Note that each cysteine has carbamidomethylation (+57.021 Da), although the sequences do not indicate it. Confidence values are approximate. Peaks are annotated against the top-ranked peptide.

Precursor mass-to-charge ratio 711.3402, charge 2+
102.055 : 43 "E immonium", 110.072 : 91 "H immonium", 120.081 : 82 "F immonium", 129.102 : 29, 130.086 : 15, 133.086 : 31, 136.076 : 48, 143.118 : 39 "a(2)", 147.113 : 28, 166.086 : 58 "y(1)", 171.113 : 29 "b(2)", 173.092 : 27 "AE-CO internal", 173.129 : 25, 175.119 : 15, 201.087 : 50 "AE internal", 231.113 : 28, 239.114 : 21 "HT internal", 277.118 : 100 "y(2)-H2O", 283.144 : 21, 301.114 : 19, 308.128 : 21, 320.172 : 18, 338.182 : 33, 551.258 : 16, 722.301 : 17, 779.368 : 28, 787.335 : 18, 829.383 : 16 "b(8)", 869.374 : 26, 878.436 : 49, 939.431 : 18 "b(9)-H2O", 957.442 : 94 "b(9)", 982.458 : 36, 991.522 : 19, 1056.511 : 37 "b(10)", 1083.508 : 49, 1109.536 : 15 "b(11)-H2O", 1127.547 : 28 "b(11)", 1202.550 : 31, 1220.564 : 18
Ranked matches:
  GLSEGHTFQVAEF (99%)
Modifications: none
Calculated mass: 1420.6623 Da
Precursor mass error: +2.5 ppm
Intensity explained: 54%
Backbone bonds with an ion: 6 of 12
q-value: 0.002
Protein match: Filamin-C (FLNC, Q14315)
Residues: 2050-2062
Specificity: one end was not made by the enzyme
Order not fixed by the main ion series: G1-L2, S3-F8

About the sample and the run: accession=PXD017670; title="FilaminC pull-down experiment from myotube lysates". Species in the dataset: Homo sapiens and Mus musculus. Experimental condition: strain: C2 myotubes; material: myotube lysate pull-down eluate (gel band). Protein digestion was performed with trypsin. Instrument of acquisition: Q Exactive. Charge deconvolution was applied to those fragments whose charge was readable.